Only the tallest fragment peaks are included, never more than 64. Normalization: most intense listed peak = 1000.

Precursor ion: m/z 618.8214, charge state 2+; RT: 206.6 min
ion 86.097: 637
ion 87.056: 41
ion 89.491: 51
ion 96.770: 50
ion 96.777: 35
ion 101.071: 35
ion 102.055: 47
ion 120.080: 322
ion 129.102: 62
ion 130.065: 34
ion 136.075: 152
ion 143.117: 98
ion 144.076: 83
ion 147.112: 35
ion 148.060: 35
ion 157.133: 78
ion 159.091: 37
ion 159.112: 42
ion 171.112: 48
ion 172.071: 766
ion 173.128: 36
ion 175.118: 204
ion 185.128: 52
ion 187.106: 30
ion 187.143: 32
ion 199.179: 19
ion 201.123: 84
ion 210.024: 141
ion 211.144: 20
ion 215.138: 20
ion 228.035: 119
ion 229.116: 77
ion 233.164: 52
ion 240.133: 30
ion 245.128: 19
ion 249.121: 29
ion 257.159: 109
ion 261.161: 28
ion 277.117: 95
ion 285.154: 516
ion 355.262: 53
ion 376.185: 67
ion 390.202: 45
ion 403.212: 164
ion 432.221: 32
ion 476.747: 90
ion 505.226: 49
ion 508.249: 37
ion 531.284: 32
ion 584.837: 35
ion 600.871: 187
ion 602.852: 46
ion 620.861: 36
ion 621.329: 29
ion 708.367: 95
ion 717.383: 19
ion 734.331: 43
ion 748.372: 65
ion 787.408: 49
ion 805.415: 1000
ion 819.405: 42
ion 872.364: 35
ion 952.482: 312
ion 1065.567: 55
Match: (+57.02)-GGLFPSLFADR (70%)
Observed mass: 1235.628 Da
Fragment assignments:
- y(7), 805.415
- b(2), 172.071
- L/I immonium, 86.097
- b(3), 285.154
- F immonium, 120.080
- y(8), 952.482
- y(1), 175.118
- y(7) 2+, 403.212
- a(3), 257.159
- internal GL-CO, 143.117
- y(6), 708.367
- y(8) 2+, 476.747
- internal SL, 201.123
- a(2), 144.076
- y(9), 1065.567
- internal LF-CO, 233.164
- y(7)-H2O, 787.408
- internal GL, 171.112
- a(1), 87.056
- y(4), 508.249
- internal SL-CO, 173.128
- b(4), 432.221
- y(5), 621.329
- internal LF, 261.161
- internal FP, 245.128

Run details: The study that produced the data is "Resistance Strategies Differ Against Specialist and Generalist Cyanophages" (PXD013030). Conditions of this sample: organism: Synechococcus; treatment: cyanophage infection. The proteins underwent trypsin digestion. Run on Q Exactive, fragmented with HCD.